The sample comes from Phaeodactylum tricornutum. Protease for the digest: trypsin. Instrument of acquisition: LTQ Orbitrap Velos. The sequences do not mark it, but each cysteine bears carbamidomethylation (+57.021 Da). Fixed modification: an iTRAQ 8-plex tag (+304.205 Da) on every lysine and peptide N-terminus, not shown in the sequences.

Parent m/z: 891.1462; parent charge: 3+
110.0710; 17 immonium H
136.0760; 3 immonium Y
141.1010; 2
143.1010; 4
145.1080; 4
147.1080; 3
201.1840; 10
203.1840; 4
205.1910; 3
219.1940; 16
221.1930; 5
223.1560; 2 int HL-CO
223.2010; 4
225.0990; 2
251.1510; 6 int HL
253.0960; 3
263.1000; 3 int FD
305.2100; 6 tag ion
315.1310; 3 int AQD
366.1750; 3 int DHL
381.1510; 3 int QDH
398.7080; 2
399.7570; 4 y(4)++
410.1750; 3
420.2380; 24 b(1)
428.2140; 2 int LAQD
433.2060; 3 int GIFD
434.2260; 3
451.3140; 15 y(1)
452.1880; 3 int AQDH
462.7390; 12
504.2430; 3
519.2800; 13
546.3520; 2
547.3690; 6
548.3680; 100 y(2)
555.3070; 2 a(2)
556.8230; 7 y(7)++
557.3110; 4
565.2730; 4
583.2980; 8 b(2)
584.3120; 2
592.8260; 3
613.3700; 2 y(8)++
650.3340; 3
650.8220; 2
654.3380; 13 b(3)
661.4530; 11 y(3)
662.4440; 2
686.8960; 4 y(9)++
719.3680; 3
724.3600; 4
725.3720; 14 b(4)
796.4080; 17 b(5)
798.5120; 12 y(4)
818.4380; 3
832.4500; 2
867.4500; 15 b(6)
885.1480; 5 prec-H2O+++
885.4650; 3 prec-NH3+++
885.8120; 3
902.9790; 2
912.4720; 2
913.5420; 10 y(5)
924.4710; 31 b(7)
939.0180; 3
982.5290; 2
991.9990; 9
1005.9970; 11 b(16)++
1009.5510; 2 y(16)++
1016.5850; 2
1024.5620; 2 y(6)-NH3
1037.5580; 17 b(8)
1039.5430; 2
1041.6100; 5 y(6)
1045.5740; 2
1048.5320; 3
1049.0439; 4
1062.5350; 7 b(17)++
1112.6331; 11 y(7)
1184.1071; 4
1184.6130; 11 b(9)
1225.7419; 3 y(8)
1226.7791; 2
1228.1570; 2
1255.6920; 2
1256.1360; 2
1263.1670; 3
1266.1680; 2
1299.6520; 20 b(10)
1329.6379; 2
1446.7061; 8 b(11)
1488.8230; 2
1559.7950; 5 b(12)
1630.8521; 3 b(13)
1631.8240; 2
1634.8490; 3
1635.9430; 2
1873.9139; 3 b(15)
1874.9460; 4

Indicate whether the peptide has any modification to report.
No, nothing to report.

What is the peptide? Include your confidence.
DYAAAAGIFDFLAQDHLPK
Confidence in the match: secure
Also possible: none

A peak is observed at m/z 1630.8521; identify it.
The peak at m/z 1630.8521 is b(13): the first 13 residues (DYAAAAGIFDFLA), charge 1+.

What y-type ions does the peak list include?
y1, y2, y3, y4, y5, y6, y7, y8, y9 and y16.

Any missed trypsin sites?
No missed cleavages.